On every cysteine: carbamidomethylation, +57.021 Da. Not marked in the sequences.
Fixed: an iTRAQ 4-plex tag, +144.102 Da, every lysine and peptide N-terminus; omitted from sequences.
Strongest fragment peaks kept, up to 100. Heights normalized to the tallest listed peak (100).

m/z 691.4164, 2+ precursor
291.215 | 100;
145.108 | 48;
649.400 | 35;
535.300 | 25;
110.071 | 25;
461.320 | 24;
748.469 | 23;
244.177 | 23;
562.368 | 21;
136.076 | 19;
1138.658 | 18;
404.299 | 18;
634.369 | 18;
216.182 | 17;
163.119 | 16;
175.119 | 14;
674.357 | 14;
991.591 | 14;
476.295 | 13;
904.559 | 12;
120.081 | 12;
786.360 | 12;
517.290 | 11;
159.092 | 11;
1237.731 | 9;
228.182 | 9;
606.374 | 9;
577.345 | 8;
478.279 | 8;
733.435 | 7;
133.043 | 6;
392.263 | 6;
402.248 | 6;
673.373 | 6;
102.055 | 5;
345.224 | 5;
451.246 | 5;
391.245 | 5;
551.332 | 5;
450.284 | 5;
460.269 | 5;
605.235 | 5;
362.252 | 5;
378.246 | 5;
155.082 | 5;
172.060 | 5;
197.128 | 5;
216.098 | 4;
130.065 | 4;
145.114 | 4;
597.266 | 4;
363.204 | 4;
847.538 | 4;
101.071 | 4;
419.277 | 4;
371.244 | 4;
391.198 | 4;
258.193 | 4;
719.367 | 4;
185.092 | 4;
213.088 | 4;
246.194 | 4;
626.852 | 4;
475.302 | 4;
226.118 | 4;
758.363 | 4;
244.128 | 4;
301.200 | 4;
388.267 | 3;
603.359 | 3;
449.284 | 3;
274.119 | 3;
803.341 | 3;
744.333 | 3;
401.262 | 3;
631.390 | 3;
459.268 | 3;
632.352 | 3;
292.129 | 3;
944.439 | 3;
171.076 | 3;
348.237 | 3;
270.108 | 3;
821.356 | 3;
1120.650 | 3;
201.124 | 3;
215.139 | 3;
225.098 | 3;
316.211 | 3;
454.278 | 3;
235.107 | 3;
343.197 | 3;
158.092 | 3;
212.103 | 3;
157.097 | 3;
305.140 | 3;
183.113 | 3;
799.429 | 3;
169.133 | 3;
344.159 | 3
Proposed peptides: {"VFSGVVSTGLK": "99%"}
PTMs: only the fixed ones | Elemental formula: C58[13C]6H108N14[15N]2O17 | Theoretical neutral mass: 1380.8220 Da | Error: -2.7 ppm | Intensity explained: 57% | Cleavages seen: 10 of 10 | Source protein: Elongation factor 2 (Eef2, P58252) | Location: 416-426 | Precursor neutral mass: 1380.818 Da | Order taken from the database: none
Matched peaks: 120.081 -> imm(F), 145.108 -> cleaved tag, 157.097 -> internal GV, 216.182 -> a1, 226.118 -> internal SGV-H2O, 235.107 -> internal FS, 244.128 -> internal SGV, 244.177 -> b1, 274.119 -> internal FSG-H2O, 291.215 -> y1, 292.129 -> internal FSG, 343.197 -> internal SGVV, 391.198 -> internal FSGV, 391.245 -> b2, 404.299 -> y2, 450.284 -> a3, 460.269 -> b3-H2O, 461.320 -> y3, 478.279 -> b3, 517.290 -> b4-H2O, 535.300 -> b4, 562.368 -> y4, 606.374 -> a5, 631.390 -> y5-H2O, 634.369 -> b5, 649.400 -> y5, 733.435 -> b6, 748.469 -> y6, 847.538 -> y7, 904.559 -> y8, 991.591 -> y9, 1120.650 -> y10-H2O, 1138.658 -> y10

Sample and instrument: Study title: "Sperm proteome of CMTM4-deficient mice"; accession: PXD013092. The sample material stems from Mus musculus. The sample: material: sperm; itraq mix: Cmtm4 knockout and wild type. The proteins underwent trypsin digestion. Instrument: Q Exactive.